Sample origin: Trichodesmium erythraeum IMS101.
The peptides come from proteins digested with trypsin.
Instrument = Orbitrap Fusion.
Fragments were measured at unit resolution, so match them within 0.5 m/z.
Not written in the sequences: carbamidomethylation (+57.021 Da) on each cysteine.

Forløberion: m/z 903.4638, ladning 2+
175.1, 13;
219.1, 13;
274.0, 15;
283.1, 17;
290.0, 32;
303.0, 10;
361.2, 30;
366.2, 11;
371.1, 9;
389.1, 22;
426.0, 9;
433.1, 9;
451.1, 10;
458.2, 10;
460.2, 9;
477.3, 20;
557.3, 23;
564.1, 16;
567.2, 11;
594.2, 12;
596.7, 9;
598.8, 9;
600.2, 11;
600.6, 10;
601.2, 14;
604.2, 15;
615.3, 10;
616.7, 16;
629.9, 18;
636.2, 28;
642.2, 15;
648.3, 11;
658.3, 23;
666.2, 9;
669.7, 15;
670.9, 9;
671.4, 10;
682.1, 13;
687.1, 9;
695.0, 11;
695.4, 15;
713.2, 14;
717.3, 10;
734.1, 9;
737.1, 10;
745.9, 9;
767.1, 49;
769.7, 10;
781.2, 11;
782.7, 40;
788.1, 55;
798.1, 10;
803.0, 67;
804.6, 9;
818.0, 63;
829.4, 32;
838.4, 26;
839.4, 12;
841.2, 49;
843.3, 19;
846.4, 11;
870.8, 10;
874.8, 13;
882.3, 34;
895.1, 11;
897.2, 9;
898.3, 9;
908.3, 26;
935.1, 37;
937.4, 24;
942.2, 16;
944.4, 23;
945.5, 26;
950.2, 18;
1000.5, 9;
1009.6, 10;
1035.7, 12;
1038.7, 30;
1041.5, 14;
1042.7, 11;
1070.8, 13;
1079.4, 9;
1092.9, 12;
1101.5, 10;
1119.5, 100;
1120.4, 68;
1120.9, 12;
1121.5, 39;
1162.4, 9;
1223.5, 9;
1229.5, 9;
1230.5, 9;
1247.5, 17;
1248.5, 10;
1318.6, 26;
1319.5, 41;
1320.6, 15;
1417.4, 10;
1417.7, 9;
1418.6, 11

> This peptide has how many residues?
Length: 17 residues.

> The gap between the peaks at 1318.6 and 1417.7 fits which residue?
Measured gap 99.1 versus residue mass 99.1: a match to valine (V).

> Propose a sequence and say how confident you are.
1. SAMVVAQPALSDTNFVR: 0.99

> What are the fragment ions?
  175.1 y1
  274.0 y2
  290.0 b3
  361.2 a4
  371.1 b4-18
  389.1 b4
  460.2 a5
  636.2 y5
  687.1 b7
  838.4 y7 or b9-17
  1119.5 y10
  1120.4 y10 13C
  1229.5 y11-18
  1230.5 y11-17
  1247.5 y11
  1248.5 y11 13C
  1318.6 y12
  1417.7 y13

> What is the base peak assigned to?
m/z 1119.5 corresponds to y10, i.e. the last 10 residues (PALSDTNFVR), charge 1+.

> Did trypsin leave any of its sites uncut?
There are none.